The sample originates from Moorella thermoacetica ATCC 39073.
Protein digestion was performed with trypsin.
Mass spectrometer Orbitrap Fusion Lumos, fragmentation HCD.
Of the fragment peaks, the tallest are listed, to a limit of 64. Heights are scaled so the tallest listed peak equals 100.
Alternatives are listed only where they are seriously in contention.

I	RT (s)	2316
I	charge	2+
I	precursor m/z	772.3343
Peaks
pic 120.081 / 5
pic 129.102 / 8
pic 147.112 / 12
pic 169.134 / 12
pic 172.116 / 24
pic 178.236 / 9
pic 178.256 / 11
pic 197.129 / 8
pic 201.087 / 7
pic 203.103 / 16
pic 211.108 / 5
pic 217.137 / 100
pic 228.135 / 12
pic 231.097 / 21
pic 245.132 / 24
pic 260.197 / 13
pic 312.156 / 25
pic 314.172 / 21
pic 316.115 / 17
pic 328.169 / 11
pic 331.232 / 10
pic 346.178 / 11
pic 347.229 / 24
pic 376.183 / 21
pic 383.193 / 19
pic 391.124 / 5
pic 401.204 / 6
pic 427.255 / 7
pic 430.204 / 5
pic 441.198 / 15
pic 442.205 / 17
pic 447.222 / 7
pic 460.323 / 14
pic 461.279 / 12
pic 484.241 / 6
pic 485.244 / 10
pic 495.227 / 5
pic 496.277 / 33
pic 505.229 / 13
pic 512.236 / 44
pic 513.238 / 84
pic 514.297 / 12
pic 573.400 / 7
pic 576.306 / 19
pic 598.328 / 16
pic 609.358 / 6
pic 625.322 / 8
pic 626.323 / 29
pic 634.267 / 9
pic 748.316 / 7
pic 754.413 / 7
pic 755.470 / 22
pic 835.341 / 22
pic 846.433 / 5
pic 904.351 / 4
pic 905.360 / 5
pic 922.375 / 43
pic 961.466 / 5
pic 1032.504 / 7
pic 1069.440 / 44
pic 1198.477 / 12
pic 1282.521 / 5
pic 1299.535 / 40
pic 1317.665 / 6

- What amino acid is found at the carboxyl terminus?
  Lysine, symbol K.

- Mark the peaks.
  120.081 immonium F, 129.102 y(1)-H2O, 147.112 y(1), 217.137 a(2), 245.132 b(2), 316.115 int. EEG, 328.169 b(3)-H2O, 346.178 b(3), 376.183 y(4), 505.229 y(5), 634.267 y(6), 748.316 y(7), 835.341 y(8), 904.351 y(9)-H2O, 905.360 y(9)-NH3, 922.375 y(9), 1069.440 y(10), 1198.477 y(11), 1282.521 b(12), 1299.535 y(12)

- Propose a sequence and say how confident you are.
  MITEFSSNEEGGDK
How sure: secure

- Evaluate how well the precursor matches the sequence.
  Using the theoretical m/z of 772.3327, one obtains an error of +2.1 ppm.